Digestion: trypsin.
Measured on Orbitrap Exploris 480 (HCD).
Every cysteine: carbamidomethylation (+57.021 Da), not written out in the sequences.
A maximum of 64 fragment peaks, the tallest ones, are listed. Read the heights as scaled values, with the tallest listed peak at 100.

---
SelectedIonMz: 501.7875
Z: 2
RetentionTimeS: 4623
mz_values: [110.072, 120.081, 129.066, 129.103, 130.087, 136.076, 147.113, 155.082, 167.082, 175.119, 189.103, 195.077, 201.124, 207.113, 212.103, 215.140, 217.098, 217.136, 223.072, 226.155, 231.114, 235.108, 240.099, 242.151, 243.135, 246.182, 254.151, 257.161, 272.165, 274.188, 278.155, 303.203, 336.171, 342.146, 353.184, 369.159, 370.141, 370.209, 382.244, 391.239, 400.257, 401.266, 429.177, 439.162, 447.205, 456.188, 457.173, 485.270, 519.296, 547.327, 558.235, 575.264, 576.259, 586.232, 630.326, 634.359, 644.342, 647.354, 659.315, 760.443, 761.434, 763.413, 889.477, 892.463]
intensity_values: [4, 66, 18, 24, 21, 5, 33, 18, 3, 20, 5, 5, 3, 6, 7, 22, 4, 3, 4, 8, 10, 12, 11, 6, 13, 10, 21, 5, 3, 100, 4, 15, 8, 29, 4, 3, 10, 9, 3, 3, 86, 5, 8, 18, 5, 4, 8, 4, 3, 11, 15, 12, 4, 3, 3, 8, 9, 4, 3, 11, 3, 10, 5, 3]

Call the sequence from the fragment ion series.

Precursor at m/z 501.7875 and 2+, hence neutral mass 1001.560 Da.

y fragments, read from the C-terminus, starting with one water and one proton (19.018):
y1 147.113: +128.095 = K
y2 278.155: +131.042 = M
y3 391.239: +113.084 = L/I
y4 519.296: +128.057 = Q
y5 647.354: +128.058 = Q
y6 760.443: +113.089 = L/I
y7 889.477: +129.034 = E
Intact peptide (MH+) less the final y ion: 113.09 = L/I

LELQQIMK, calculated mass 1001.558 Da, is the peptide that was matched. Caveat: nothing in these steps tells L from I.

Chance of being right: 0.99
Fragment matches:
- 129.10: y1-18
- 130.09: y1-17
- 147.11: y1
- 215.14: a2
- 243.14: b2
- 278.16: y2
- 391.24: y3
- 519.30: y4
- 630.33: y5-17
- 647.35: y5
- 760.44: y6
- 889.48: y7